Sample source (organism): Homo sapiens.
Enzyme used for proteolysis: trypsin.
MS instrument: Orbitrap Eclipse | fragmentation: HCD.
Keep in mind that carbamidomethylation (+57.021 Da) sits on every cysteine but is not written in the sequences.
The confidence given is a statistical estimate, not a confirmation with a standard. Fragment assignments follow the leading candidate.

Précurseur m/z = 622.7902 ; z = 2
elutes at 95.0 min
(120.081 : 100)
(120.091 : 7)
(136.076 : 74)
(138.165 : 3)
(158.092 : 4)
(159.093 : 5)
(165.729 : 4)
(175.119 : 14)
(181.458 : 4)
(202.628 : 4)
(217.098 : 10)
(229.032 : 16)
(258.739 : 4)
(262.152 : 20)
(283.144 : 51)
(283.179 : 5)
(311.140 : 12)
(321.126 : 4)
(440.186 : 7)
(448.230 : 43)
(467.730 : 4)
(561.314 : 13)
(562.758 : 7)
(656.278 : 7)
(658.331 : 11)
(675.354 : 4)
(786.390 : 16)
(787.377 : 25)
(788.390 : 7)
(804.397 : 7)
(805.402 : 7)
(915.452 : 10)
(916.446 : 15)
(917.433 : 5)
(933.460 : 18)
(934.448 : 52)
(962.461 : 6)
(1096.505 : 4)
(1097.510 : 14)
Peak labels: none
Putative IDs: not identified
Neutral mass: 1243.566 Da